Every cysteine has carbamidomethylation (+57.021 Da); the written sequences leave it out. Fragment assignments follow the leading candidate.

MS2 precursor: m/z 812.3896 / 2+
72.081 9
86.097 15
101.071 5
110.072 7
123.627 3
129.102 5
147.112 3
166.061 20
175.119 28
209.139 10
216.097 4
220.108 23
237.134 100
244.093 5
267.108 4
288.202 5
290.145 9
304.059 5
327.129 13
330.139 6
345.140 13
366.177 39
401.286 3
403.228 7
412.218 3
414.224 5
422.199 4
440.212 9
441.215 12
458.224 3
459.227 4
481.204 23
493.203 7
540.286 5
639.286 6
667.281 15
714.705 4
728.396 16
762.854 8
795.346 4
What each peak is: 175.119 y1; 290.145 y2; 403.228 y3; 728.396 y6; 762.854 y13^2; 237.134 b2; 366.177 b3; 481.204 b4; 667.281 b5; 795.346 b7; 209.139 a2; 639.286 a5; 267.108 int(HE); 72.081 imm(V); 86.097 imm(L/I); 110.072 imm(H)
Rank 1: VHEDWGATPEVIDR (99%)
PTMs: none
Chemical formula: C71H106N20O24
Monoisotopic mass: 1622.7689 Da
Precursor error: -2.6 ppm
Explained intensity: 64%
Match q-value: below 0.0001
Protein: Urease (URE1, O13465)
Species: Cryptococcus neoformans
Observed mass: 1622.765 Da
Residues whose order the peaks leave open: G6-A7, P9-V11

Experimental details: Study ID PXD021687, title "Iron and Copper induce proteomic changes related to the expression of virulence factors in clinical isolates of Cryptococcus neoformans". The sample was sourced from Cryptococcus neoformans VNI. The sample was digested using trypsin. Instrument = Q Exactive HF.